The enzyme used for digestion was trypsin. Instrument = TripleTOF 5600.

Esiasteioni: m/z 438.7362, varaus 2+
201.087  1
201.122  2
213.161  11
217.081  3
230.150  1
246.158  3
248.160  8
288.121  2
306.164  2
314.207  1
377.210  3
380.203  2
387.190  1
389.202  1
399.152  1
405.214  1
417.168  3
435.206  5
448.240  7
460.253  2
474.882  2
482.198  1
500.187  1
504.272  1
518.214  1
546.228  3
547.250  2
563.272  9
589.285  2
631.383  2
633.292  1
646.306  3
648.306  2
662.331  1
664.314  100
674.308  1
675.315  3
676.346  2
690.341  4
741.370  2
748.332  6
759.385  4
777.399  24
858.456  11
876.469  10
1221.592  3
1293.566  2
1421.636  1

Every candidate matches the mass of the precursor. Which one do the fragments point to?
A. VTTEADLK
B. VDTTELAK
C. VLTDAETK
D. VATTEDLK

VLTDAETK, labeled C. In terms of matched b and y ions, the counts are 4 for A, 2 for B, 8 for C and 3 for D.

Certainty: confident
Peak identities: 201.09 [int(AE)], 213.16 [b2], 217.08 [int(TD)], 230.15 [y2-18], 248.16 [y2], 288.12 [int(TDA)], 314.21 [b3], 380.20 [y7-18^2], 389.20 [y7^2], 448.24 [y4], 563.27 [y5], 646.31 [y6-18], 664.31 [y6], 759.39 [y7-18], 777.40 [y7], 876.47 [parent]